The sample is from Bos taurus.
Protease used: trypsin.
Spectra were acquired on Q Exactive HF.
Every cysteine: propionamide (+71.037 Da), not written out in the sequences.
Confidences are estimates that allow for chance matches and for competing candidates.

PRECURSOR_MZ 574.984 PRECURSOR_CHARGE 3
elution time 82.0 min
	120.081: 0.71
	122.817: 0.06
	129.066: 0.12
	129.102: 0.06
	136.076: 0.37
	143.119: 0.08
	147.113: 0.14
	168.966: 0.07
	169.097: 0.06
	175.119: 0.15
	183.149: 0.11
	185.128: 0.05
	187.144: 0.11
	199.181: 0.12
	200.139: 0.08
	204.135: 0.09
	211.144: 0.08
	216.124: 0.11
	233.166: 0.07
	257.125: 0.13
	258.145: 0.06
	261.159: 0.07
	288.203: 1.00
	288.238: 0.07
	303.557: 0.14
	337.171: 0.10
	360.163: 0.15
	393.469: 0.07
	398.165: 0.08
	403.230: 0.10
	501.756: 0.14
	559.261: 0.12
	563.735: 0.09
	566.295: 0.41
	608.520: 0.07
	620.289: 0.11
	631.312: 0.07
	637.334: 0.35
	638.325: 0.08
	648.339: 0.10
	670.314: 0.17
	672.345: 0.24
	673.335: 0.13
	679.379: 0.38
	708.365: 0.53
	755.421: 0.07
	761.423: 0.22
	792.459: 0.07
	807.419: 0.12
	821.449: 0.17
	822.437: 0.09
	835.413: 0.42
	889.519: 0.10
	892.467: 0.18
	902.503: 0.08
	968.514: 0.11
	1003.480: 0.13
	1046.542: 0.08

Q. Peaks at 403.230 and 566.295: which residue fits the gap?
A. Here the gap is 163.065, a match for tyrosine (Y) with its residue mass of 163.063.

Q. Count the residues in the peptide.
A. Residues: 15.

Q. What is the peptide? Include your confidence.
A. LINDSVLFLAAYDLR (99%)

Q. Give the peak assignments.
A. 120.08 is imm. F, 136.08 is imm. Y, 175.12 is y1, 185.13 is int. LA, 199.18 is a2, 233.17 is int. LF-CO, 261.16 is int. LF, 288.20 is y2, 403.23 is y3, 566.30 is y4, 637.33 is y5, 708.37 is y6, 755.42 is b7, 821.45 is y7, 902.50 is b8, 968.51 is y8

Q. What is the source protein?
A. Tubulin-specific chaperone C (TBCC, Q3SZE9), residues 97 to 111.